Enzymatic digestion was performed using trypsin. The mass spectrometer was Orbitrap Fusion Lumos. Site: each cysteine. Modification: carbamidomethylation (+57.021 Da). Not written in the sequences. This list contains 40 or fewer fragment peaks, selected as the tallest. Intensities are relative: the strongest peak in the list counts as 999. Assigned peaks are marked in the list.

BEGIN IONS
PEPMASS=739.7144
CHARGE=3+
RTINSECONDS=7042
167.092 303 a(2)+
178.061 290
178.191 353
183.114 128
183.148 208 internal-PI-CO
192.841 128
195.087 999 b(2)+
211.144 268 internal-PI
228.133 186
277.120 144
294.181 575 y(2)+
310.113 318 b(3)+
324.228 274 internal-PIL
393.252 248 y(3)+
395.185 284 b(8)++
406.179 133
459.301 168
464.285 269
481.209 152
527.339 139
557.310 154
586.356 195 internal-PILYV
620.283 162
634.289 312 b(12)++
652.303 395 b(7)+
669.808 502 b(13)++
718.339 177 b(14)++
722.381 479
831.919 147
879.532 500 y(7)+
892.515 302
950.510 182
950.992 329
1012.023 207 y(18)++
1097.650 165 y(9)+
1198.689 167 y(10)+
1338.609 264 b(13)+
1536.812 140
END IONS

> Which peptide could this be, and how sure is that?
1. GHDASIAHTETFAPILYVFK, 99%

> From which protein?
Alpha-aminoadipic semialdehyde dehydrogenase (ALDH7A1, P49419), residues 418 to 437.

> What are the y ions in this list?
y2, y3, y7, y9, y10 and y18.

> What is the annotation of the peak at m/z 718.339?
The peak at m/z 718.339 is assigned to b(14)++, which represents the first 14 residues (GHDASIAHTETFAP), charge 2+.